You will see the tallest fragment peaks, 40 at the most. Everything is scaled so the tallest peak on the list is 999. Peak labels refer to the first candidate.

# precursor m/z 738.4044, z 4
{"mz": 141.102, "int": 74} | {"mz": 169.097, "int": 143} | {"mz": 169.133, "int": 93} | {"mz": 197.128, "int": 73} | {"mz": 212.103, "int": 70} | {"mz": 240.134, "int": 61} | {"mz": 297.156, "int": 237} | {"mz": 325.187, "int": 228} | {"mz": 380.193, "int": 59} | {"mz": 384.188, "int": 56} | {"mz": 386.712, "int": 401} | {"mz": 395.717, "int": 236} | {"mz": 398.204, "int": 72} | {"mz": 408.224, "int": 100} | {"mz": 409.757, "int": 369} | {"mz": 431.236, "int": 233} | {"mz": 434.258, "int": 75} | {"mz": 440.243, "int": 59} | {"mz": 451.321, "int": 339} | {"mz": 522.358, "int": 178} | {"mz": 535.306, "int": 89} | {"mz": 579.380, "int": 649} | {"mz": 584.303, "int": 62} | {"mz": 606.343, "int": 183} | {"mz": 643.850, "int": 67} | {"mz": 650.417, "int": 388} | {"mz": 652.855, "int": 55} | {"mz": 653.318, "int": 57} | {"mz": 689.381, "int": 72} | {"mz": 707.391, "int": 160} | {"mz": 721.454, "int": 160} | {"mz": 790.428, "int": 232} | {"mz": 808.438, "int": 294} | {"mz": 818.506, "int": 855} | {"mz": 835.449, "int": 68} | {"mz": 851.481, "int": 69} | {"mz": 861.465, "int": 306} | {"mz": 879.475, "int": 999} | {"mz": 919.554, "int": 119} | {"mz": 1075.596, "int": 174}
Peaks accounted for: 879.475 [b6] | 818.506 [y6] | 579.380 [y3] | 650.417 [y4] | 409.757 [y6^2] | 451.321 [y1] | 861.465 [b6-H2O] | 808.438 [b5] | 297.156 [internal PAQ] | 790.428 [b5-H2O] | 325.187 [internal PVQ] | 606.343 [b3] | 522.358 [y2] | 1075.596 [b8] | 707.391 [b4] | 721.454 [y5] | 169.097 [internal AP] | 919.554 [y7] | 169.133 [internal PV-CO] | 535.306 [b2] | 434.258 [b1] | 141.102 [internal AP-CO] | 197.128 [internal PV] | 398.204 [internal PAQT] | 689.381 [b4-H2O] | 851.481 [a6] | 584.303 [internal PVQTAS] | 240.134 [internal PAA] | 384.188 [internal SPAQ]
Peptide: [TMTpro]-ETATTAPVQTASPAQTTATPAAGAK[TMTpro] (0.99)
Modified residues: a TMTpro tag on the N-terminus and a TMTpro tag on K25
Formula: C114[13C]14H214N30[15N]4O44
Precursor mass error: -0.7 ppm
Explained intensity: 83%
Bond coverage: 14 of 24
Order not shown by the fragments: P7-V8, Q9-A18

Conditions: Peptides were generated by digestion with trypsin. Instrument for these spectra: Orbitrap Fusion Lumos.